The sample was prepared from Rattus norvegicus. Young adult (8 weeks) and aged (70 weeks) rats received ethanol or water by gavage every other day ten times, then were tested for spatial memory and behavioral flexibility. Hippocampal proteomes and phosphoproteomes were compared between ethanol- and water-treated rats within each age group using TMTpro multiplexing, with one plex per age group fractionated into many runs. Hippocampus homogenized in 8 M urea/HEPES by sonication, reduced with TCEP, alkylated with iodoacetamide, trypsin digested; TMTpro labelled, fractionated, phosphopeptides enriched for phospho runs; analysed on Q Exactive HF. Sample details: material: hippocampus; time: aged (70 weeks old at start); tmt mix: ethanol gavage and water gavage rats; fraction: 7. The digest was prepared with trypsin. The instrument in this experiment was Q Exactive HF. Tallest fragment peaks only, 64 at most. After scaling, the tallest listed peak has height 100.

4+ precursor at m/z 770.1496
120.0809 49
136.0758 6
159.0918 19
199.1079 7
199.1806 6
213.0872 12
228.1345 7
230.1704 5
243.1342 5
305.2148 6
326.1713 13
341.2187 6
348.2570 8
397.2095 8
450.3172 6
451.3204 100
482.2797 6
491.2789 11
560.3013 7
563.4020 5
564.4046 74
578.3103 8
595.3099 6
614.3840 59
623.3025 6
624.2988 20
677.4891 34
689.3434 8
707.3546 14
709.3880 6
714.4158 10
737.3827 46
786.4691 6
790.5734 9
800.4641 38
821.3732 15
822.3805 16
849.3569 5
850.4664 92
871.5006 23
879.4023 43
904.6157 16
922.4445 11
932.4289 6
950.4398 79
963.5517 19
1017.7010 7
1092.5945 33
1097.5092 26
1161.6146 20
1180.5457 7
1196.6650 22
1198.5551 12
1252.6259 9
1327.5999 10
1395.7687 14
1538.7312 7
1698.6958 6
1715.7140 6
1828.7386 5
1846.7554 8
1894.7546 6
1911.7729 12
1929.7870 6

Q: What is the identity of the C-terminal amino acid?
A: It is lysine (K).

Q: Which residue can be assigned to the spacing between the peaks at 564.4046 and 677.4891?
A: The difference is 113.0845, which corresponds to leucine or isoleucine (L/I), residue mass 113.0841.

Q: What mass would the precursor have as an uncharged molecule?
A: 3076.569 Da; that is (m/z − 1.00728) times 4.

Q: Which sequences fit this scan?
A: {"[+304.2071]-GESEDGAFTEC[+57.0215]NNMTLINLLLK[+304.2071]": "99%"}

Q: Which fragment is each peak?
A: immonium F (120.0809) | int(IN) (228.1345) | tag ion (305.2148) | int(LIN) (341.2187) | y1 (451.3204) | b2 (491.2789) | b3-H2O (560.3013) | y2 (564.4046) | b3 (578.3103) | y3 (677.4891) | b4-H2O (689.3434) | b4 (707.3546) | y4 (790.5734) | b5 (822.3805) | b6 (879.4023) | y5 (904.6157) | a7 (922.4445) | b7-H2O (932.4289) | b7 (950.4398) | y6 (1017.7010) | b8 (1097.5092) | b9-H2O (1180.5457) | b9 (1198.5551) | b10 (1327.5999) | b13-NH3 (1698.6958) | b13 (1715.7140) | b14-H2O (1828.7386) | b14 (1846.7554) | b15-H2O (1929.7870)